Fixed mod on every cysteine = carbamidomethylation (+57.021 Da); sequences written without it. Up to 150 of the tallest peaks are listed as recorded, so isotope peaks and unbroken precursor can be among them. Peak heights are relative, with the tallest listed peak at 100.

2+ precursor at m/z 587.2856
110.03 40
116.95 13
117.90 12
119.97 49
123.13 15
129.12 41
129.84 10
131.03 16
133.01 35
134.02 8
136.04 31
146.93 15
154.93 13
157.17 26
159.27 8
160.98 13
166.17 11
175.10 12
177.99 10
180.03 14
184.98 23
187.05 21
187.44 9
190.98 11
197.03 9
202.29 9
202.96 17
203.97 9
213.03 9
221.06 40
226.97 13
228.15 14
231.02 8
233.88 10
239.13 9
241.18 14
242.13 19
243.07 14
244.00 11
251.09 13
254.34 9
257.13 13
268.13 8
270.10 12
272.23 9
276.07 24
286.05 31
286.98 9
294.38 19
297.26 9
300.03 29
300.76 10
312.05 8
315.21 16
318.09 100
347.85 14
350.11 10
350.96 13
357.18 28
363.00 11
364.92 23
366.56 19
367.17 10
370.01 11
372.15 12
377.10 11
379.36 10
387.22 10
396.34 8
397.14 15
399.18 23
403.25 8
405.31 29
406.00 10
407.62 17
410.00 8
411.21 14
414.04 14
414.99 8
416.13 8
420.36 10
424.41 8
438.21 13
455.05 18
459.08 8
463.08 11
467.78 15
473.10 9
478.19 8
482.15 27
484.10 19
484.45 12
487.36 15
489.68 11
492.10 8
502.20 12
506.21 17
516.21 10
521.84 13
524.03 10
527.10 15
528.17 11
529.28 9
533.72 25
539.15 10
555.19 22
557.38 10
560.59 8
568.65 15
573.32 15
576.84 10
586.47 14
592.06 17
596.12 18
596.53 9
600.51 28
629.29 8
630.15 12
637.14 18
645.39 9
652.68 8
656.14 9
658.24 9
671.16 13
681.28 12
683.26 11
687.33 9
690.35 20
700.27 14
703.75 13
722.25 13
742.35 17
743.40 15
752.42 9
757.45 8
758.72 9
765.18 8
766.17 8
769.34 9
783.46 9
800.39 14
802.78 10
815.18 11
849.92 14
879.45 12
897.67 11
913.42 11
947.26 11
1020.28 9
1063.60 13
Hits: {"VGELQELSPSD": 0.80, "something else": 0.20}
Interpreted peaks: 134.02 y1, 221.06 y2, 318.09 y3, 286.05 b3, 399.18 b4, 769.34 b7, 757.45 y7-H2O, 268.13 b3-H2O, 129.12 a2

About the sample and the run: Proteolysis was carried out with trypsin. For these spectra the fragmentation method was HCD. The fragment scans are low resolution (about ±0.5 m/z).